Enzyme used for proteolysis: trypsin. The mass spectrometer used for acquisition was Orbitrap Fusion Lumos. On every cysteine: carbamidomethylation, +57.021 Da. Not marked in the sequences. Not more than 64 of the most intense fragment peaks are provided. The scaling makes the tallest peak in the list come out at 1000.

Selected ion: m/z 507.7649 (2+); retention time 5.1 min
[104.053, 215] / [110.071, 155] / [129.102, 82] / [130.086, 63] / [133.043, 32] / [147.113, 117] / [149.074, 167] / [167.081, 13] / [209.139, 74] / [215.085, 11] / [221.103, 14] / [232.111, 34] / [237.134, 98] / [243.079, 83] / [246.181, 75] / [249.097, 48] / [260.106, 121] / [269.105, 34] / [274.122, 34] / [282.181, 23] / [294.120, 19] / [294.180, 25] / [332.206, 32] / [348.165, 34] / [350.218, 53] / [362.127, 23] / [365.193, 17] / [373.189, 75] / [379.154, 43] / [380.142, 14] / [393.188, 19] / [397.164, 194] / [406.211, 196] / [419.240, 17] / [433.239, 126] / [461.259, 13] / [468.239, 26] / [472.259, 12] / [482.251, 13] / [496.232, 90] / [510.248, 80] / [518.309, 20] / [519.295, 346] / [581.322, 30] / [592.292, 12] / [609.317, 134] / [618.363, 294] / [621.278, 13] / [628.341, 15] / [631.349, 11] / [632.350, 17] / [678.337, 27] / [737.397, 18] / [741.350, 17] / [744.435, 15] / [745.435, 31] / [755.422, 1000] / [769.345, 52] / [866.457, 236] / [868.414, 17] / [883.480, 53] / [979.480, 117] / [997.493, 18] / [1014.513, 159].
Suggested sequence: MQHVICVK
Confidence: 0.99
Other contenders: none in contention
Modified residues: only the fixed ones
Chemical formula: C43H75N13O11S2
Intensity explained: 82%
Cleavages seen: 7 of 7
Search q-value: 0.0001
Peak annotations: 147.11 y1; 246.18 y2; 406.21 y3; 519.30 y4; 618.36 y5; 755.42 y6; 883.48 y7; 260.11 b2; 397.16 b3; 496.23 b4; 609.32 b5; 769.35 b6; 868.41 b7; 129.10 y1-H2O; 130.09 y1-NH3; 866.46 y7-NH3; 243.08 b2-NH3; 379.15 b3-H2O; 380.14 b3-NH3; 592.29 b5-NH3; 232.11 a2; 468.24 a4; 581.32 a5; 741.35 a6; 1014.51 precursor; 209.14 int HV-CO; 237.13 int HV; 274.12 int IC; 350.22 int HVI; 365.19 int QHV; 373.19 int VIC; 472.26 int VICV; 510.25 int HVIC; 104.05 imm. M; 110.07 imm. H; 133.04 imm. C(cam)